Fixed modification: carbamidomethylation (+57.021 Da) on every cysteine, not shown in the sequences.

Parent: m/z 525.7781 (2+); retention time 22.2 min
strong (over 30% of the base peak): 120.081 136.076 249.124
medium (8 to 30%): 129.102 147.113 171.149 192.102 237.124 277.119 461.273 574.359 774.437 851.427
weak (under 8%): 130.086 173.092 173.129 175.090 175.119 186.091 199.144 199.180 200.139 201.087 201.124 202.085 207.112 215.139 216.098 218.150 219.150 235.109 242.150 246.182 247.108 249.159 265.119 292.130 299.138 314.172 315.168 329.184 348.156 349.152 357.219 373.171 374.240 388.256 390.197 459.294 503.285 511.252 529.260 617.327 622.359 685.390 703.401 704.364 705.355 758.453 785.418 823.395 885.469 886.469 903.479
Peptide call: FEAELSQVK
Assignment confidence: high
Chemical formula: C47H75N11O16; Theoretical neutral mass: 1049.5393 Da; Precursor error: +2.2 ppm; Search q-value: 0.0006; Precursor neutral mass: 1049.542 Da; Order not shown by the fragments: none
Fragment annotation: 120.081 [immonium F] | 249.124 [a2] | 774.437 [y7] | 277.119 [b2] | 129.102 [y1-H2O] | 147.113 [y1] | 461.273 [y4] | 574.359 [y5] | 903.479 [y8] | 703.401 [y6] | 201.087 [EA internal] | 130.086 [y1-NH3] | 216.098 [SQ internal] | 246.182 [y2] | 201.124 [LS internal] | 314.172 [AEL internal] | 173.129 [LS-CO internal] | 315.168 [SQV internal] | 173.092 [EA-CO internal] | 348.156 [b3] | 885.469 [y8-H2O] | 329.184 [LSQ internal] | 374.240 [y3] | 685.390 [y6-H2O]
Looks chimeric with: VVFSNLQDK [z=2] - 199.144 [b2] | 390.197 [y3] | 503.285 [y4] | 617.327 [y5] | 851.427 [y7]

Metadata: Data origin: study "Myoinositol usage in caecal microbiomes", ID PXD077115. This one is from Gallus gallus. Sample conditions: material: enrichment culture cell pellet from caecal digesta; treatment: 13C-labelled myo-inositol, 1 mM; dose: 1 mM; time: 8 hour incubation; medium: anaerobic minimal medium, 39 °C. Protease used: trypsin. These are HCD spectra acquired on Q Exactive HF.